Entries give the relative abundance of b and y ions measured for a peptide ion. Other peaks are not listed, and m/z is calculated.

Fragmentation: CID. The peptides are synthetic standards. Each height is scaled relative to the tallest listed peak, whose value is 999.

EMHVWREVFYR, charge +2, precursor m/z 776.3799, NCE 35
[338.182,23] y2+, [398.149,136] b3+, [485.251,57] y3+, [497.218,57] b4+, [528.275,23] y7++, [534.258,23] b8++, [577.809,45] y8++, [584.319,216] y4+, [607.792,34] b9++, [646.338,125] y9++,
[683.297,23] b5+, [689.324,23] b10++, [711.859,999] y10++, [713.362,136] y5+, [839.398,57] b6+, [869.463,11] y6+, [968.441,148] b7+, [1055.542,23] y7+, [1067.509,79] b8+, [1154.611,23] y8+,
[1214.578,79] b9+, [1377.641,159] b10+

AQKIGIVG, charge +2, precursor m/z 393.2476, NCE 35
[175.108,200] y2+, [200.103,380] b2+, [288.192,20] y3+, [293.700,10] y6++, [306.197,20] b6++, [328.198,90] b3+, [345.213,50] y4+, [355.732,629] b7++, [357.729,160] y7++, [441.282,70] b4+,
[458.297,170] y5+, [498.303,30] b5+, [586.392,999] y6+, [611.388,380] b6+, [710.456,10] b7+, [714.451,10] y7+

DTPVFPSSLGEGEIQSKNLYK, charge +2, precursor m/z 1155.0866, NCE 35
[413.203,40] b4+, [423.260,10] y3+, [537.303,40] y4+, [560.271,60] b5+, [657.324,10] b6+, [665.398,40] y5+, [739.896,20] y13++, [752.430,70] y6+, [783.412,30] y14++, [826.928,30] y15++,
[831.388,10] b8+, [875.455,470] y16++, [880.489,80] y7+, [943.960,20] b18++, [944.472,40] b9+, [948.989,549] y17++, [993.573,90] y8+, [998.523,30] y18++, [1000.502,40] b19++, [1047.049,949] y19++,
[1082.034,70] b20++, [1097.573,999] y20++, [1122.615,280] y9+, [1130.536,60] b11+, [1179.637,170] y10+, [1308.679,30] y11+, [1316.600,30] b13+, [1365.701,220] y12+, [1429.685,30] b14+, [1478.785,80] y13+,
[1557.743,30] b15+, [1565.817,60] y14+, [1644.775,10] b16+, [1652.849,50] y15+, [1749.902,669] y16+, [1772.870,10] b17+, [1896.970,110] y17+

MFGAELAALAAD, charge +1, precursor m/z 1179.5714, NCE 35
[531.277,20] y6+, [644.361,20] y7+, [649.301,20] b6+, [720.339,90] b7+, [773.404,180] y8+, [791.376,240] b8+, [844.441,190] y9+, [904.460,609] b9+, [975.497,999] b10+, [1046.534,839] b11+,
[1048.531,20] y11+

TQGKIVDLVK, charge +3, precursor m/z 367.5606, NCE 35
[147.113,37] y1+, [230.114,185] b2+, [237.650,12] y4++, [246.181,37] y2+, [287.135,62] b3+, [314.195,86] b6++, [343.726,86] y6++, [359.265,185] y3+, [415.230,49] b4+, [428.250,49] b8++,
[436.284,999] y8++, [474.292,259] y4+, [477.785,37] b9++, [500.314,148] y9++, [528.314,49] b5+, [573.361,86] y5+, [686.445,111] y6+